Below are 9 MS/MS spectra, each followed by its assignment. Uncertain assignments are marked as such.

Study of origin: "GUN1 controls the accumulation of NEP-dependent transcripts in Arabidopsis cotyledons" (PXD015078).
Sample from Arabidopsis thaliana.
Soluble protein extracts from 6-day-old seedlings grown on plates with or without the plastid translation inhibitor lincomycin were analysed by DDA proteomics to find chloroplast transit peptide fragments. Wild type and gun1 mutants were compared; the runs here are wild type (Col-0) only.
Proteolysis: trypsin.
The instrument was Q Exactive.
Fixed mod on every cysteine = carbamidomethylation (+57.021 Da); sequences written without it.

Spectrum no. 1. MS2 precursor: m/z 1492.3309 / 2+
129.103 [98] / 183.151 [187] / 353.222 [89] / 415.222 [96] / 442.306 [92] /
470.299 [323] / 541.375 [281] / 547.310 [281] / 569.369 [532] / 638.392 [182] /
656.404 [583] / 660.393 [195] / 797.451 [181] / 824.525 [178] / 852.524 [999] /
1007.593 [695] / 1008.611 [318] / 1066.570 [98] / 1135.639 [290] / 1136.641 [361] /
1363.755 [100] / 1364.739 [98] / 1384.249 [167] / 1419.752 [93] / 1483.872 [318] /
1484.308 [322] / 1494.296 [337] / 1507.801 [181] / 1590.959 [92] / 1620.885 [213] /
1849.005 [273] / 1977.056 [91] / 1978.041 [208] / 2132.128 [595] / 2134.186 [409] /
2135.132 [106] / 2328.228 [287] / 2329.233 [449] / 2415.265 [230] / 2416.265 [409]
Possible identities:
1. KLEVVSPVPADIDIANSVEPLHISEIAK - 0.90
Monoisotopic mass: 2982.6278 Da | Bond coverage: 12 of 27 | Precursor neutral mass: 2982.647 Da | Stretches of unproven order: K1-V4, P7-V8, P9-D11, I12-D13, A15-V18, P20-L21, S24-K28
Annotated peaks:
129.103 [98] y1-H2O / 183.151 [187] ? / 353.222 [89] b3-H2O / 415.222 [96] internal EVVS / 442.306 [92] a4 /
470.299 [323] b4 / 541.375 [281] a5 / 547.310 [281] y5 / 569.369 [532] b5 / 638.392 [182] b6-H2O /
656.404 [583] b6 / 660.393 [195] y6 / 797.451 [181] y7 / 824.525 [178] a8 / 852.524 [999] b8 /
1007.593 [695] y9 / 1008.611 [318] ? / 1066.570 [98] y20^2 / 1135.639 [290] b11 / 1136.641 [361] y10 /
1363.755 [100] b13 / 1364.739 [98] ? / 1384.249 [167] ? / 1419.752 [93] y13-NH3 / 1483.872 [318] ? /
1484.308 [322] ? / 1494.296 [337] ? / 1507.801 [181] y14 / 1590.959 [92] ? / 1620.885 [213] y15 /
1849.005 [273] y17 / 1977.056 [91] b19 / 1978.041 [208] ? / 2132.128 [595] y20 / 2134.186 [409] ? /
2135.132 [106] ? / 2328.228 [287] y22 / 2329.233 [449] y22+i / 2415.265 [230] y23 / 2416.265 [409] y23+i

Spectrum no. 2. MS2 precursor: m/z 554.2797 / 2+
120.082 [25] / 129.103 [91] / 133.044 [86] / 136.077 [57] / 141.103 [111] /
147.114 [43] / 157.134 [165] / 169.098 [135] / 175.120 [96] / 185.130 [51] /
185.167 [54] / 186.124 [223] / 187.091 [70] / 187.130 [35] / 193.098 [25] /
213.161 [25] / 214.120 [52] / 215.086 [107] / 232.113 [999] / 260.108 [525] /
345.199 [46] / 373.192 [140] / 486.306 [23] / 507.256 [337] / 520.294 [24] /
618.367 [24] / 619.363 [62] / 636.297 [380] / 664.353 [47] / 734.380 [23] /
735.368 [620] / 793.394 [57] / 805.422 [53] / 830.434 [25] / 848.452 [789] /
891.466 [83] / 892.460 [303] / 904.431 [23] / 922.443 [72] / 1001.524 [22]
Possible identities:
1. CVIVEGSTSR - 0.50
2. CVLVEGSTSR - 0.50
The I/L forms fit the peaks equally well.
Precursor neutral mass: 1106.545 Da
Annotated peaks under the best match:
120.082 [25] ? / 129.103 [91] ? / 133.044 [86] a1 / 136.077 [57] ? / 141.103 [111] ? /
147.114 [43] ? / 157.134 [165] ? / 169.098 [135] ? / 175.120 [96] y1 / 185.130 [51] ? /
185.167 [54] internal VI-CO / 186.124 [223] ? / 187.091 [70] ? / 187.130 [35] ? / 193.098 [25] ? /
213.161 [25] internal VI / 214.120 [52] ? / 215.086 [107] ? / 232.113 [999] a2 / 260.108 [525] b2 /
345.199 [46] a3 / 373.192 [140] b3 / 486.306 [23] ? / 507.256 [337] y5 / 520.294 [24] ? /
618.367 [24] ? / 619.363 [62] ? / 636.297 [380] y6 / 664.353 [47] ? / 734.380 [23] ? /
735.368 [620] y7 / 793.394 [57] ? / 805.422 [53] ? / 830.434 [25] y8-H2O / 848.452 [789] y8 /
891.466 [83] ? / 892.460 [303] ? / 904.431 [23] ? / 922.443 [72] ? / 1001.524 [22] ?

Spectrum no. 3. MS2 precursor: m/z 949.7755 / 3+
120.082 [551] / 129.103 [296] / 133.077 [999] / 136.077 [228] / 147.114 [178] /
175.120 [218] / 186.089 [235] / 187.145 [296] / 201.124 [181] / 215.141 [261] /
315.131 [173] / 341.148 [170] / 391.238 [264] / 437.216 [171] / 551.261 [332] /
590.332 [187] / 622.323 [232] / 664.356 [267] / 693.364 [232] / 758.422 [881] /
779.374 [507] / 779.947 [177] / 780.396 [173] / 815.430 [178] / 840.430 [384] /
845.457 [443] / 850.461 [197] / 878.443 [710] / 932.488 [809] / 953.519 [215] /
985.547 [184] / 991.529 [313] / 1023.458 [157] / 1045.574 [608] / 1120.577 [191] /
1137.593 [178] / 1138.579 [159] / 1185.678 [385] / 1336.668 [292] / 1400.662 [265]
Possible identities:
1. NAECTPQDAFSILGENM(+15.99)IFASGSPFK - 0.90
Monoisotopic mass: 2846.2891 Da | Bond coverage: 9 of 25 | Precursor neutral mass: 2846.305 Da | Stretches of unproven order: N1-A2, C4-L13, G14-M17, S21-S23, P24-F25
Annotated peaks:
120.082 [551] immonium F / 129.103 [296] y1-H2O / 133.077 [999] ? / 136.077 [228] ? / 147.114 [178] y1 /
175.120 [218] ? / 186.089 [235] b2 / 187.145 [296] ? / 201.124 [181] ? / 215.141 [261] ? /
315.131 [173] b3 / 341.148 [170] internal PQD / 391.238 [264] y3 / 437.216 [171] ? / 551.261 [332] ? /
590.332 [187] ? / 622.323 [232] y6 / 664.356 [267] ? / 693.364 [232] y7 / 758.422 [881] ? /
779.374 [507] ? / 779.947 [177] ? / 780.396 [173] ? / 815.430 [178] ? / 840.430 [384] y8 /
845.457 [443] ? / 850.461 [197] ? / 878.443 [710] ? / 932.488 [809] ? / 953.519 [215] y9 /
985.547 [184] ? / 991.529 [313] ? / 1023.458 [157] ? / 1045.574 [608] ? / 1120.577 [191] ? /
1137.593 [178] ? / 1138.579 [159] ? / 1185.678 [385] ? / 1336.668 [292] y13-CH4SO / 1400.662 [265] y13

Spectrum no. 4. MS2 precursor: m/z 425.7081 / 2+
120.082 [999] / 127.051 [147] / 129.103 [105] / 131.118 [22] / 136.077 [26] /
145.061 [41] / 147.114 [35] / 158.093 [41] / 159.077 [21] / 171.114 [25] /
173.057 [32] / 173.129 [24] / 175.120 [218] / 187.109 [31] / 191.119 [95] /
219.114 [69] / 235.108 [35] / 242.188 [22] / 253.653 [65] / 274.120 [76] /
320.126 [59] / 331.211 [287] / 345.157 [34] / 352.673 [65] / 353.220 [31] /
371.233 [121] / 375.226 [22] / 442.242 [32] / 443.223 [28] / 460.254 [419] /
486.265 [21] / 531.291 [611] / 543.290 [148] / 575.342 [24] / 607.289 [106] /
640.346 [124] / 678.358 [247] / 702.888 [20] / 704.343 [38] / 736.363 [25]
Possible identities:
1. GDFAEGVR - 0.99
Monoisotopic mass: 849.3981 Da | Bond coverage: 5 of 7 | Precursor neutral mass: 849.402 Da | Stretches of unproven order: G1-D2, G6-V7
Annotated peaks:
120.082 [999] immonium F / 127.051 [147] ? / 129.103 [105] ? / 131.118 [22] ? / 136.077 [26] ? /
145.061 [41] a2 / 147.114 [35] ? / 158.093 [41] y1-NH3 / 159.077 [21] ? / 171.114 [25] ? /
173.057 [32] b2 / 173.129 [24] ? / 175.120 [218] y1 / 187.109 [31] ? / 191.119 [95] internal FA-CO /
219.114 [69] internal FA / 235.108 [35] ? / 242.188 [22] ? / 253.653 [65] ? / 274.120 [76] ? /
320.126 [59] b3 / 331.211 [287] y3 / 345.157 [34] ? / 352.673 [65] ? / 353.220 [31] ? /
371.233 [121] ? / 375.226 [22] ? / 442.242 [32] y4-H2O / 443.223 [28] y4-NH3 / 460.254 [419] y4 /
486.265 [21] ? / 531.291 [611] y5 / 543.290 [148] ? / 575.342 [24] ? / 607.289 [106] ? /
640.346 [124] ? / 678.358 [247] y6 / 702.888 [20] ? / 704.343 [38] ? / 736.363 [25] ?

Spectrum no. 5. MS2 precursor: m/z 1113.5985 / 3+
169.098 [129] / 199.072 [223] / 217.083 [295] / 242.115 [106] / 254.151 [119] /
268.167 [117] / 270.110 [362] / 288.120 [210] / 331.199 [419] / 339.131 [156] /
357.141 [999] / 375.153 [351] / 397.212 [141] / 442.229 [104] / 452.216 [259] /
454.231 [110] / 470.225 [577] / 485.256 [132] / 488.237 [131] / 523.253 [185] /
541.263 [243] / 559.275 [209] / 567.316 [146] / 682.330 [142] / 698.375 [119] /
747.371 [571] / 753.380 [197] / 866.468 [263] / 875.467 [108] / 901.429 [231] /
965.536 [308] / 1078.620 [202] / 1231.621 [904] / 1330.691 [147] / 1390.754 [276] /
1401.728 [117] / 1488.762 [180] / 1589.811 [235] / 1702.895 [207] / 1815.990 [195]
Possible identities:
1. DTASIAPAVEGIDALVILTSAVPQMKPGFDPSK - 0.90
Monoisotopic mass: 3337.7479 Da | Bond coverage: 15 of 32 | Precursor neutral mass: 3337.774 Da | Stretches of unproven order: D1-T2, P7-V16, P23-M25, P27-D30, P31-K33
Annotated peaks:
169.098 [129] internal AP / 199.072 [223] b2-H2O / 217.083 [295] b2 / 242.115 [106] ? / 254.151 [119] ? /
268.167 [117] internal PAV / 270.110 [362] b3-H2O / 288.120 [210] b3 / 331.199 [419] y3 / 339.131 [156] ? /
357.141 [999] b4-H2O / 375.153 [351] b4 / 397.212 [141] internal PAVE / 442.229 [104] ? / 452.216 [259] ? /
454.231 [110] internal PAVEG / 470.225 [577] b5-H2O / 485.256 [132] internal PQMK / 488.237 [131] b5 / 523.253 [185] ? /
541.263 [243] b6-H2O / 559.275 [209] b6 / 567.316 [146] internal PAVEGI / 682.330 [142] ? / 698.375 [119] ? /
747.371 [571] y7 / 753.380 [197] ? / 866.468 [263] ? / 875.467 [108] y8 / 901.429 [231] ? /
965.536 [308] ? / 1078.620 [202] ? / 1231.621 [904] y11 / 1330.691 [147] y12 / 1390.754 [276] y27^2 /
1401.728 [117] y13 / 1488.762 [180] y14 / 1589.811 [235] y15 / 1702.895 [207] y16 / 1815.990 [195] y17

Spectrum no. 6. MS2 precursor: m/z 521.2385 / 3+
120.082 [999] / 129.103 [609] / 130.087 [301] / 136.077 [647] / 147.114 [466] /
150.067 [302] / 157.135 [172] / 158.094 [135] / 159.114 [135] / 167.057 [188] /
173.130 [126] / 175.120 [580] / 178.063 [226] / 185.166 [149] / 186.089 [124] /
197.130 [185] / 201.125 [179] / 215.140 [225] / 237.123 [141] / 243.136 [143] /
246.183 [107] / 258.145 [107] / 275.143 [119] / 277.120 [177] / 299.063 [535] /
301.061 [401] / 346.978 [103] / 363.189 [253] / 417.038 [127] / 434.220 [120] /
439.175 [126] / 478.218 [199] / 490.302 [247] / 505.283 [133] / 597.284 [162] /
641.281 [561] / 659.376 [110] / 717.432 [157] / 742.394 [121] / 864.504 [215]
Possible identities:
1. ELFETDSVYDSEK - 0.90
Monoisotopic mass: 1560.6831 Da | Bond coverage: 5 of 12 | Precursor neutral mass: 1560.694 Da | Stretches of unproven order: E1-L2, F3-V8, S11-E12
Annotated peaks:
120.082 [999] immonium F / 129.103 [609] y1-H2O / 130.087 [301] y1-NH3 / 136.077 [647] immonium Y / 147.114 [466] y1 /
150.067 [302] ? / 157.135 [172] ? / 158.094 [135] ? / 159.114 [135] ? / 167.057 [188] ? /
173.130 [126] ? / 175.120 [580] ? / 178.063 [226] ? / 185.166 [149] ? / 186.089 [124] ? /
197.130 [185] ? / 201.125 [179] ? / 215.140 [225] a2 / 237.123 [141] ? / 243.136 [143] b2 /
246.183 [107] ? / 258.145 [107] y2-H2O / 275.143 [119] ? / 277.120 [177] ? / 299.063 [535] ? /
301.061 [401] ? / 346.978 [103] ? / 363.189 [253] y3 / 417.038 [127] ? / 434.220 [120] ? /
439.175 [126] ? / 478.218 [199] y4 / 490.302 [247] ? / 505.283 [133] ? / 597.284 [162] ? /
641.281 [561] y5 / 659.376 [110] ? / 717.432 [157] ? / 742.394 [121] ? / 864.504 [215] ?

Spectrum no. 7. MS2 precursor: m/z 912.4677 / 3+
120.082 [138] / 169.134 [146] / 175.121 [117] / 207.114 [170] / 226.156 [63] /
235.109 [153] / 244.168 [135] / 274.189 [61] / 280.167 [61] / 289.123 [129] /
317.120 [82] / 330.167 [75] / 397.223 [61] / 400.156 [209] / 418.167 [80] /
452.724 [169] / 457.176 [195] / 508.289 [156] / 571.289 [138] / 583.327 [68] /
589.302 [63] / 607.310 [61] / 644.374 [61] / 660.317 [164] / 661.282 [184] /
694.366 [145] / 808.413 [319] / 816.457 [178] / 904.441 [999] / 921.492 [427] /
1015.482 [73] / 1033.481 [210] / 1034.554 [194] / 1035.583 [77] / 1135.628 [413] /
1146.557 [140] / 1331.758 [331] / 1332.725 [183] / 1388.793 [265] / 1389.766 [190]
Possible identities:
1. SFGTTISPWIVTLDALEPFGCQAPK - 0.90
Monoisotopic mass: 2734.3676 Da | Bond coverage: 7 of 24 | Precursor neutral mass: 2734.381 Da | Stretches of unproven order: S1-F2, G3-I6, S7-A15, P18-F19, G20-A23, P24-K25
Annotated peaks:
120.082 [138] immonium F / 169.134 [146] ? / 175.121 [117] ? / 207.114 [170] a2 / 226.156 [63] y2-H2O /
235.109 [153] b2 / 244.168 [135] y2 / 274.189 [61] ? / 280.167 [61] ? / 289.123 [129] ? /
317.120 [82] ? / 330.167 [75] internal TLD / 397.223 [61] internal PWI / 400.156 [209] ? / 418.167 [80] ? /
452.724 [169] y8^2 / 457.176 [195] ? / 508.289 [156] ? / 571.289 [138] ? / 583.327 [68] ? /
589.302 [63] b6-H2O / 607.310 [61] b6 / 644.374 [61] ? / 660.317 [164] y6 / 661.282 [184] internal PFGCQA /
694.366 [145] ? / 808.413 [319] ? / 816.457 [178] ? / 904.441 [999] y8 / 921.492 [427] ? /
1015.482 [73] y9-H2O / 1033.481 [210] y9 / 1034.554 [194] ? / 1035.583 [77] ? / 1135.628 [413] ? /
1146.557 [140] y10 / 1331.758 [331] ? / 1332.725 [183] ? / 1388.793 [265] ? / 1389.766 [190] ?

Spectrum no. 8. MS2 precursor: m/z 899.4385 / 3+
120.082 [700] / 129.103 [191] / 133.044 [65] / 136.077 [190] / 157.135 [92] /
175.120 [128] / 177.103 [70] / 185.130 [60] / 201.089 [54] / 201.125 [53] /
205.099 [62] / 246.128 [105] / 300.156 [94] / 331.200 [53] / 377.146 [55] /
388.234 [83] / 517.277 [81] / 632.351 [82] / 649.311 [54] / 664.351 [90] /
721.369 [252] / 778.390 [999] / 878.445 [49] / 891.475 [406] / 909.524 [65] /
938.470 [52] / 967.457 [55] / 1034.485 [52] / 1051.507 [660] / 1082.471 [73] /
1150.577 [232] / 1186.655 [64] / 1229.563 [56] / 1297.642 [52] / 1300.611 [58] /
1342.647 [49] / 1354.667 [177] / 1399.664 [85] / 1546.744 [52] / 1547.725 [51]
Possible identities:
1. VKEEYGFNDFLGFVCLGGFENVR - 0.98
Monoisotopic mass: 2695.2741 Da | Bond coverage: 13 of 22 | Precursor neutral mass: 2695.294 Da | Stretches of unproven order: V1-N8, D9-F10, N21-V22
Annotated peaks:
120.082 [700] immonium F / 129.103 [191] ? / 133.044 [65] immonium C(cam) / 136.077 [190] immonium Y / 157.135 [92] ? /
175.120 [128] y1 / 177.103 [70] internal GF-CO / 185.130 [60] ? / 201.089 [54] ? / 201.125 [53] ? /
205.099 [62] internal GF / 246.128 [105] ? / 300.156 [94] ? / 331.200 [53] ? / 377.146 [55] internal FND /
388.234 [83] y3 / 517.277 [81] y4 / 632.351 [82] ? / 649.311 [54] ? / 664.351 [90] y5 /
721.369 [252] y6 / 778.390 [999] y7 / 878.445 [49] ? / 891.475 [406] y8 / 909.524 [65] ? /
938.470 [52] ? / 967.457 [55] b8 / 1034.485 [52] y9-NH3 / 1051.507 [660] y9 / 1082.471 [73] ? /
1150.577 [232] y10 / 1186.655 [64] ? / 1229.563 [56] b10 / 1297.642 [52] y11 / 1300.611 [58] ? /
1342.647 [49] b11 / 1354.667 [177] y12 / 1399.664 [85] b12 / 1546.744 [52] b13 / 1547.725 [51] ?

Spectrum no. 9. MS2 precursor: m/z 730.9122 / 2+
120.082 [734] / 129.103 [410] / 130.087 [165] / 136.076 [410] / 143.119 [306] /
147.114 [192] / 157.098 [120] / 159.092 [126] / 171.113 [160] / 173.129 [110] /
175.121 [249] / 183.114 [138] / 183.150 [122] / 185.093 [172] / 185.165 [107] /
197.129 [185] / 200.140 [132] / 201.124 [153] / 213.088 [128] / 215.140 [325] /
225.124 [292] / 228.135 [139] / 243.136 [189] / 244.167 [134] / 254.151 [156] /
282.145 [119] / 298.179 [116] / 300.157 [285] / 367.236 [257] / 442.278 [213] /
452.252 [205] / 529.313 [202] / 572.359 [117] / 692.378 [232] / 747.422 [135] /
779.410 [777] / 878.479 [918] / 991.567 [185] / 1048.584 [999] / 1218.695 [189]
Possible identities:
1. ELGIGIVSYSPLGR - 0.99
Monoisotopic mass: 1459.8035 Da | Bond coverage: 10 of 13 | Precursor neutral mass: 1459.810 Da | Stretches of unproven order: E1-L2, P11-G13
Annotated peaks:
120.082 [734] ? / 129.103 [410] ? / 130.087 [165] ? / 136.076 [410] immonium Y / 143.119 [306] internal LG-CO /
147.114 [192] ? / 157.098 [120] internal SP-CO / 159.092 [126] ? / 171.113 [160] internal LG / 173.129 [110] ? /
175.121 [249] y1 / 183.114 [138] ? / 183.150 [122] ? / 185.093 [172] internal SP / 185.165 [107] ? /
197.129 [185] ? / 200.140 [132] ? / 201.124 [153] ? / 213.088 [128] ? / 215.140 [325] a2 /
225.124 [292] b2-H2O / 228.135 [139] internal GIG / 243.136 [189] b2 / 244.167 [134] ? / 254.151 [156] ? /
282.145 [119] b3-H2O / 298.179 [116] internal SPL / 300.157 [285] b3 / 367.236 [257] ? / 442.278 [213] y4 /
452.252 [205] b5-H2O / 529.313 [202] y5 / 572.359 [117] ? / 692.378 [232] y6 / 747.422 [135] ? /
779.410 [777] y7 / 878.479 [918] y8 / 991.567 [185] y9 / 1048.584 [999] y10 / 1218.695 [189] y12